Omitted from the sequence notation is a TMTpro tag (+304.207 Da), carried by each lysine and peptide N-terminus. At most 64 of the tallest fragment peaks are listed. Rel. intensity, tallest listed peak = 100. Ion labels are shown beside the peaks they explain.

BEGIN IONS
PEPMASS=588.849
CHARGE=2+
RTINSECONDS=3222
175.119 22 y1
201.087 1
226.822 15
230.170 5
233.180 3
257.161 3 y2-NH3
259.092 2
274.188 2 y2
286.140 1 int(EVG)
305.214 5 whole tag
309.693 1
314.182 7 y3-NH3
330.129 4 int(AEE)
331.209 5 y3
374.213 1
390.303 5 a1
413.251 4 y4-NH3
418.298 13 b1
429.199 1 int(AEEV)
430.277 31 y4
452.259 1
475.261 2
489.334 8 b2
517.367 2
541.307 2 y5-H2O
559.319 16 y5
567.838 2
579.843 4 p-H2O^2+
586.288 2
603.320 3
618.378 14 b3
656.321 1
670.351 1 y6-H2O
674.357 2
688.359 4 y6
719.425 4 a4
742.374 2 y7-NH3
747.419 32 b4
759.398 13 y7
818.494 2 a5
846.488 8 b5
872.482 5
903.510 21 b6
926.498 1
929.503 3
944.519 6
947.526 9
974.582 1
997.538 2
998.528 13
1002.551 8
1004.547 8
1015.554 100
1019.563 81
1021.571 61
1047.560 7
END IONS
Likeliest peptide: LAEEVGVR
Est. probability: 99%
Close rivals: n/a
Modified residues: only the fixed ones | Elemental formula: C45[13C]7H90N12[15N]2O16 | Monoisotopic mass: 1175.6835 Da | Share of listed intensity explained: 40% | Cleavages seen: 7 of 7 | Source protein: Component of the Tol biopolymer transport system (Bd2053, Q6MLF8) | Position in protein: 787-794 | Measured neutral mass: 1175.683 Da | Residues the ladder does not order: none

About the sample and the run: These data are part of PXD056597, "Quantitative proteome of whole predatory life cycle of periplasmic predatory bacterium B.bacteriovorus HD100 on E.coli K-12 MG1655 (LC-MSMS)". Sample organism: Bdellovibrio bacteriovorus HD100. Sample details: strain: HD100 and K-12 MG1655; material: cell pellet; genotype: wild type; medium: Ca/HEPES buffer. Protein digestion was performed with trypsin. The mass spectrometer used for acquisition was Orbitrap Fusion Lumos.